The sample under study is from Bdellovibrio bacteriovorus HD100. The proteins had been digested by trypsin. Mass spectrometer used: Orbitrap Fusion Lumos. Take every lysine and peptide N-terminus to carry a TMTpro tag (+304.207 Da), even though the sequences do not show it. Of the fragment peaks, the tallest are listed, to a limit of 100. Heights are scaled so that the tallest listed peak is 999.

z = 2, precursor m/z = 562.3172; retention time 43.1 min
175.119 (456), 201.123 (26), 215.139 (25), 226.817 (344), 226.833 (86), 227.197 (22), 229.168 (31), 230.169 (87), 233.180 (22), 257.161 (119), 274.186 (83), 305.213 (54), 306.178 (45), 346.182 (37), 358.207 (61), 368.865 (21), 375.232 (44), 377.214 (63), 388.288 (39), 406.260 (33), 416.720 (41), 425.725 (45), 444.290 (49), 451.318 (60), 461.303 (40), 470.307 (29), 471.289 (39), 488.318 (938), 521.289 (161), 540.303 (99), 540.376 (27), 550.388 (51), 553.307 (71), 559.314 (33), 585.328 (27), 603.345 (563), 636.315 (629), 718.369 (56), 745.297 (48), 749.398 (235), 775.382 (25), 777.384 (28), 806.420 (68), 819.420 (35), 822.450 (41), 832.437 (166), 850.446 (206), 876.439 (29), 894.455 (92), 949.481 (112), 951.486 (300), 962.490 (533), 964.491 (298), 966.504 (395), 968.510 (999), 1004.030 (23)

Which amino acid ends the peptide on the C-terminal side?
R = arginine.

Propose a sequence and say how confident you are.
TDDLTVR, probability 0.99

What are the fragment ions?
- 175.119: y1
- 201.123: int. TV
- 215.139: int. LT
- 257.161: y2-17
- 274.186: y2
- 305.213: cleaved tag
- 358.207: y3-17
- 375.232: y3
- 406.260: b1
- 470.307: y4-18
- 471.289: y4-17
- 488.318: y4
- 521.289: b2
- 553.307: parent-18^2
- 603.345: y5
- 636.315: b3
- 718.369: y6
- 749.398: b4
- 822.450: a5
- 832.437: b5-18
- 850.446: b5

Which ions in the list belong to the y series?
y1, y2, y3, y4, y5 and y6.

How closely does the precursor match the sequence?
Referenced to the computed m/z of 562.3175, the error is -0.6 ppm.